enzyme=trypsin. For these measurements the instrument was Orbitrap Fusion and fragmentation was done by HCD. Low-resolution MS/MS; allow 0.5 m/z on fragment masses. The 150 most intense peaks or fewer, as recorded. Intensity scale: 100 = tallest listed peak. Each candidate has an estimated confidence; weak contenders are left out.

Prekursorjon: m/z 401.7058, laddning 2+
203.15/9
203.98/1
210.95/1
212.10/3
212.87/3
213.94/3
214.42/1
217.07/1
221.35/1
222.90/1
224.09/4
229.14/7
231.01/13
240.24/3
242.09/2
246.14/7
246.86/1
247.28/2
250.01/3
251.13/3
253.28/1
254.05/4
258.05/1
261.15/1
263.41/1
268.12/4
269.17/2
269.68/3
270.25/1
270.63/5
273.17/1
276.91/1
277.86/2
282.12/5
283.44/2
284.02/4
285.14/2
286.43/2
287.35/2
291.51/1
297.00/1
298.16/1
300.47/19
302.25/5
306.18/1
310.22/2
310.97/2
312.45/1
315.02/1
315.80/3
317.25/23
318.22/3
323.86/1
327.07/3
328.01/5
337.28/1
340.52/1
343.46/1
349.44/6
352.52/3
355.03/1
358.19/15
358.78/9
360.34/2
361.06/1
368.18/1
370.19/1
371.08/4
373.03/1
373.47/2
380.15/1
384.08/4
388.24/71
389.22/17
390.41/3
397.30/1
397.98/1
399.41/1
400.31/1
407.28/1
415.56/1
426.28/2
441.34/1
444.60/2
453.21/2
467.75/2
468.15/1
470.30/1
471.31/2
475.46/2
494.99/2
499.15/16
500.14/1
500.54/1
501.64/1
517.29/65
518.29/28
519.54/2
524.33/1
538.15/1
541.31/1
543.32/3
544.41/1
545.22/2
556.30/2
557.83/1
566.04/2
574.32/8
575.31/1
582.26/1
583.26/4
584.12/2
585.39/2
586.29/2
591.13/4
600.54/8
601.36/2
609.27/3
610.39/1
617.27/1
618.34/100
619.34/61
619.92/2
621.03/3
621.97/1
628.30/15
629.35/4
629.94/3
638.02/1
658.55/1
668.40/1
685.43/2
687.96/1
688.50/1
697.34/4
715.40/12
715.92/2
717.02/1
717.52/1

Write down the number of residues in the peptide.
Length: 8 residues.

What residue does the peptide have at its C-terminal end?
R, that is, arginine.

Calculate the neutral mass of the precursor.
801.397 Da, i.e. (m/z − 1.00728) × 2.

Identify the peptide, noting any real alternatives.
1. SPTEAAAR (99%)

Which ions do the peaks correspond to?
229.14  y2-NH3
246.14  y2
268.12  b3-H2O
317.25  y3
358.19  y7²⁺
388.24  y4
389.22  y4 13C
517.29  y5
518.29  y5 13C
618.34  y6
628.30  b7
629.35  b7 13C
697.34  y7-H2O
715.40  y7

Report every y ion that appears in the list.
y2, y3, y4, y5, y6 and y7.

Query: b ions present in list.
b7.